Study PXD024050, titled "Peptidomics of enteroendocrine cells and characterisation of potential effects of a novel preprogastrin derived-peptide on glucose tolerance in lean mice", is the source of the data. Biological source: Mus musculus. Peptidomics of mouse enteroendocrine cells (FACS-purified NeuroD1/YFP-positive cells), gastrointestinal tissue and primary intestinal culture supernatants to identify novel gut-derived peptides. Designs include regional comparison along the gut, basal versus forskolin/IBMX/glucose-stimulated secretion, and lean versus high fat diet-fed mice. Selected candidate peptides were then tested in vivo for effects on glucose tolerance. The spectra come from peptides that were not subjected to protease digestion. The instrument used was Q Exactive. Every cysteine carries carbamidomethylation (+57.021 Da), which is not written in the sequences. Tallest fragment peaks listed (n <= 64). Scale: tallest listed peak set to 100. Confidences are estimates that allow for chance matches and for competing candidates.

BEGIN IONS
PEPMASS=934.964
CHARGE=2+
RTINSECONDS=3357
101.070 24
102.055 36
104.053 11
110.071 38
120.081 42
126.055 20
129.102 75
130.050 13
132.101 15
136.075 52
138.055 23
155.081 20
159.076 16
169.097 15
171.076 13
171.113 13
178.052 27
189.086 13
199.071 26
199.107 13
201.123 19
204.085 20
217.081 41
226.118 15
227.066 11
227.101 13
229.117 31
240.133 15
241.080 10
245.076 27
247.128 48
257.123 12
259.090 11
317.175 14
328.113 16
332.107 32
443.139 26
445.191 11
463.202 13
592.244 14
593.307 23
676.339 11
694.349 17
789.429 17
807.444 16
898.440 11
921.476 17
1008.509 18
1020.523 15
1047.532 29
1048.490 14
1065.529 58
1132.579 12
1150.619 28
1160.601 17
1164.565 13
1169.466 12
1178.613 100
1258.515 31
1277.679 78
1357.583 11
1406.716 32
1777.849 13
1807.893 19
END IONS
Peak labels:
| m/z | ion |
|---|---|
| 132.10 | y1 +L |
| 247.13 | y2 +D |
| 463.20 | y4 +SE |
| 592.24 | y5 +E |
| 159.08 | b2 +AS |
| 593.31 | b6 |
| 694.35 | b7 +T |
| 921.48 | b9 +LN |
| 1008.51 | b10 +S |
| 1065.53 | b11 +G |
| 1178.61 | b12 +L |
| 1277.68 | b13 +V |
| 1406.72 | b14 +E |
| 229.12 | y2-H2O |
| 445.19 | y4-H2O |
| 676.34 | b7-H2O |
| 789.43 | b8-H2O |
| 1160.60 | b12-H2O |
| 1150.62 | a12 |
| 171.11 | int(GL) |
| 189.09 | int(ES-CO) |
| 199.07 | int(ES-H2O) |
| 217.08 | int(ES) |
| 227.07 | int(ED-H2O) |
| 245.08 | int(ED) |
| 332.11 | int(SED) |
| 102.06 | imm E |
| 110.07 | imm H |
Top candidate: ASPSHLTLNSGLVESEDL
Reliability: almost certain, 99%
Other candidates: nothing close
Source protein: Palladin (Palld, Q9ET54)
Location: 1391-1408
Neutral mass: 1867.913 Da